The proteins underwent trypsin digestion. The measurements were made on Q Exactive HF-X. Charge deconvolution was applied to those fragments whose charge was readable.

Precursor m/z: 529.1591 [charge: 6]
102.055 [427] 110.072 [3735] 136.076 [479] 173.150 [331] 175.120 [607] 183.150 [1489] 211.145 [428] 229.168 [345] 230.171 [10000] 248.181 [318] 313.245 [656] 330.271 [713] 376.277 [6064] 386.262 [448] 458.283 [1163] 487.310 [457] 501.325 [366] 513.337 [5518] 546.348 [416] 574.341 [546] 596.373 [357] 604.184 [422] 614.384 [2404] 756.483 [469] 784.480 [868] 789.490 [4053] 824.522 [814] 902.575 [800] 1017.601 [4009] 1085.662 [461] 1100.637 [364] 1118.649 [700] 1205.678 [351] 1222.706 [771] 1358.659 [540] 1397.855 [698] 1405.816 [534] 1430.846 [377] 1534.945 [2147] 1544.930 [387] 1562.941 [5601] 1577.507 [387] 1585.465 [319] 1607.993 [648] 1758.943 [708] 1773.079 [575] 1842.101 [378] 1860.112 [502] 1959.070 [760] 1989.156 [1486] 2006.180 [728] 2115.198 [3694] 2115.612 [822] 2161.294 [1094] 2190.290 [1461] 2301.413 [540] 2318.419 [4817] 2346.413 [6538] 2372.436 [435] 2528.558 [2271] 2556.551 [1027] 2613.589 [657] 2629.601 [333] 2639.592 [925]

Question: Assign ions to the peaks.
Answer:
- y1 +K[TMT6plex], 376.277
- y2 +H, 513.337
- y3 +T, 614.384
- y5 +PI, 824.522
- y8 +SEK[TMT6plex], 1397.855
- y10 +PL, 1607.993
- b3 +[TMT6plex]-K[TMT6plex]SD, 789.490
- b4 +L, 902.575
- b5 +D, 1017.601
- b6 +T, 1118.649
- b7 +S, 1205.678
- b8 +K[TMT6plex], 1562.941
- b10 +PL, 1773.079
- b11 +S, 1860.112
- b12 +E, 1989.156
- b13 +K[TMT6plex], 2346.413
- b15 +PI, 2556.551
- y3-H2O, 596.373
- b6-H2O, 1100.637
- b8-H2O, 1544.930
- b11-H2O, 1842.101
- b16-H2O, 2639.592
- a8, 1534.945
- a13, 2318.419
- a15, 2528.558
- parent^2+, 1585.465
- PL-CO internal, 183.150
- PL internal, 211.145
- EK[TMT6plex] internal, 487.310
- TSK[TMT6plex] internal, 546.348
- SEK[TMT6plex] internal, 574.341
- PLSEK[TMT6plex] internal, 784.480
- immonium E, 102.055
- immonium H, 110.072
- tag ion, 230.171

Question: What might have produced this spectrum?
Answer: [TMT6plex]-K[TMT6plex]SDLDTSK[TMT6plex]PLSEK[TMT6plex]PITHK[TMT6plex]
Estimated confidence: 99%

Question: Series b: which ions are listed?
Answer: b3, b4, b5, b6, b7, b8, b10, b11, b12, b13 and b15.

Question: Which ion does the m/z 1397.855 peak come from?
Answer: The peak at m/z 1397.855 is the ion y8, which here means the last 8 residues (SEKPITHK), charge 1+.